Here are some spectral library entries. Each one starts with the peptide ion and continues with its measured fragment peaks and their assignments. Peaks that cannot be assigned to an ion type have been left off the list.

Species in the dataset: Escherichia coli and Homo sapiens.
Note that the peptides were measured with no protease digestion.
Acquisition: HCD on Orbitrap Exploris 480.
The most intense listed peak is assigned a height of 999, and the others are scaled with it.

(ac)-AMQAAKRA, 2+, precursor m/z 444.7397
114.0551	39	b1
200.1028	18	internal QA
200.1385	13	internal AK
217.1001	16	a2
229.1276	11	y2-NH3
245.0957	151	b2
246.1562	94	y2
258.6654	20	y5^2
260.1062	261	internal MQ
314.1830	195	y6-NH3^2
322.6949	86	y6^2
331.1435	29	internal MQA
357.2263	16	y3-NH3
373.1531	93	b3
374.2508	118	y3
379.7022	16	y7-NH3^2
388.2159	303	y7^2
400.2183	39	b7^2
428.2639	20	y4-NH3
435.7336	44	precursor-H2O^2
436.2286	55	precursor-NH3^2
499.2998	46	y5-NH3
516.3254	999	y5
627.3585	221	y6-NH3
644.3844	684	y6
758.3916	25	y7-NH3
775.4247	145	y7
Match probability: 0.99

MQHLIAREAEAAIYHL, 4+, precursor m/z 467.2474
110.0713	999	Imm-H
136.0756	314	Imm-Y
243.0804	48	b2-NH3
251.1503	170	y2-H2O
260.1061	98	b2
269.1609	852	y2
273.1347	85	internal YH-CO
301.1295	460	internal YH
379.1549	59	b3-H2O
393.8710	53	b10^3
397.1648	336	b3
414.2142	249	y3-H2O
432.2244	677	y3
482.2573	55	a4
490.2600	100	b8^2
510.2494	166	b4
525.7797	225	b9^2
536.2994	57	y14^3
545.3087	330	y4
586.8088	96	y10^2
590.3010	774	b10^2
613.3245	50	y11-H2O^2
616.3478	200	y5
622.3214	136	y11^2
623.3350	86	b5
625.8192	425	b11^2
661.3389	162	b12^2
669.8586	59	y12-H2O^2
670.3535	162	y12-NH3^2
678.8684	128	y12^2
687.3844	85	y6
735.4087	80	y13^2
1179.5920	51	b10
Match probability: 0.99

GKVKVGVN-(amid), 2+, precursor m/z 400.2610
115.0501	171	y1-NH3
132.0767	406	y1
169.0972	229	b2-NH3
186.1236	816	b2
256.1655	152	internal VGV
267.1815	162	b3-H2O
285.1933	205	b3
327.2390	82	internal VKV
370.2097	91	y4-NH3
387.2325	133	y4
391.7480	339	precursor-NH3^2
455.3336	114	internal KVKV
498.3013	111	y5-NH3
512.3531	131	b5
515.3307	384	y5
552.3546	81	b6-NH3
569.3763	235	b6
597.3732	378	y6-NH3
614.3990	999	y6
640.4537	161	a7
650.4292	79	b7-H2O
668.4456	563	b7
Match probability: 0.99